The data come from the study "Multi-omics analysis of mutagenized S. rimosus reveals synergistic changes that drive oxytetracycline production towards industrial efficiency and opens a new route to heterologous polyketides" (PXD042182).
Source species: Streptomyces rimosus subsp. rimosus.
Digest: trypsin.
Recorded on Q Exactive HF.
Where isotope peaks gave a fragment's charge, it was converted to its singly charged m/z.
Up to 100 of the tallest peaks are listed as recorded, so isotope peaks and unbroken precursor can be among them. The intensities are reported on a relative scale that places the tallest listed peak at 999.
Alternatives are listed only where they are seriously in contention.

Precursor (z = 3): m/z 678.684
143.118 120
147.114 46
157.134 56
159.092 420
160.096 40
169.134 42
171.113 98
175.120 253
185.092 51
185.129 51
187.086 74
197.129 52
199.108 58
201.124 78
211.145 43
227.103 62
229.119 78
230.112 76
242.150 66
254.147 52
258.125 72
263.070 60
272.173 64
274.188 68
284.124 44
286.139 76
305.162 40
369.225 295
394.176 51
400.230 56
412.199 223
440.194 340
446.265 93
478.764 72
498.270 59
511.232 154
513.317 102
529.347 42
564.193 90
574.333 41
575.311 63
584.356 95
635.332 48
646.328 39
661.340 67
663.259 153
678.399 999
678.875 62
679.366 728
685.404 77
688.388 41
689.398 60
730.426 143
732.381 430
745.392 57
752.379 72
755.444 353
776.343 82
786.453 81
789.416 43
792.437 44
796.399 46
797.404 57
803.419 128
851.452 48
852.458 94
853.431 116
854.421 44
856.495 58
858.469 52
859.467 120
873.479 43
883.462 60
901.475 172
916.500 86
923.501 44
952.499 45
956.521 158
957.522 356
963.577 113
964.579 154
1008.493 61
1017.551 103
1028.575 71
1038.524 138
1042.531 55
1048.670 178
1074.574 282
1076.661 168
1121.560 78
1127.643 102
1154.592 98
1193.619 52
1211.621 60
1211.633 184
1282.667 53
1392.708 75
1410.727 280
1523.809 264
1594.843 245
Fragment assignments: 175.120 [y1 +R] | 272.173 [y2 +P] | 369.225 [y3 +P] | 498.270 [y4 +E] | 635.332 [y5 +H] | 732.381 [y6 +P] | 803.419 [y7 +A] | 916.500 [y8 +L] | 1017.551 [y9 +T] | 1074.574 [y10 +G] | 1211.633 [y11 +H] | 1282.667 [y12 +A] | 1410.727 [y14 +GA] | 1523.809 [y15 +L] | 1594.843 [y16 +A] | 440.194 [b4] | 511.232 [b5 +A] | 752.379 [b8 +LGA] | 1193.619 [y11-18] | 1392.708 [y14-18] | 789.416 [y16-17^2] | 412.199 [a4] | 242.150 [internal ALG] | 159.092 [imm(W)] | 160.096 [imm(W) M+1]
Top hit: [Gln->pyro-Glu]-QAAWALGAAHGTLAPHEPPR
Confidence: 99%
PTMs: cyclisation to pyroglutamate on the N-terminus
Molecular formula: C92H136N28O25
Theoretical neutral mass: 2033.0231 Da
Protein match: Xylulose kinase (xylB3, A0ABY3Z861)
Location: 419-438
Organism: Streptomyces rimosus